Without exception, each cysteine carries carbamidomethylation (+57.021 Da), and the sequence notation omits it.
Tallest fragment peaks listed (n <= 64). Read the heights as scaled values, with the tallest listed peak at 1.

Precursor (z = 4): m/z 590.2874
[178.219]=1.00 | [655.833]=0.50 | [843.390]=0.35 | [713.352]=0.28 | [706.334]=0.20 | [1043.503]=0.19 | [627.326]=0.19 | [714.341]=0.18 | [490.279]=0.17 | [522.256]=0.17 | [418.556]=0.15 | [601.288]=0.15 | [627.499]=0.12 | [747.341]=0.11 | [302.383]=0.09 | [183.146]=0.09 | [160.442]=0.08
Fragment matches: y13^2 at 655.833, y8 at 843.390, y14^2 at 713.352, y7 at 706.334, y10 at 1043.503, y12^2 at 627.326, y10^2 at 522.256, y12^3 at 418.556, b4 at 601.288
Proposed sequence: TK[GG]EQFGQDGPITVHCSAGVGR
Reliability: highly likely, 90%
Calculated mass: 2357.1182 Da
Error: +1.0 ppm
Matched intensity: 54%
Bond coverage: 7 of 20
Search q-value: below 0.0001
Taxon: Homo sapiens
Measured neutral mass: 2357.120 Da
Order not fixed by the main ion series: T1-Q4, F5-Q7, P10-I11, T12-V13, C15-R21

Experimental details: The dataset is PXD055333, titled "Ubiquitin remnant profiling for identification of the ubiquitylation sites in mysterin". The sample was obtained from Homo sapiens. Sample conditions: strain: HEK293T; material: cells; genotype: mysterin RING finger mutant (H4014N) overexpression; extract: K-ε-GG ubiquitin remnant peptide enrichment. Peptides were generated by digestion with trypsin. How were the spectra acquired? On Orbitrap Fusion Lumos, using HCD.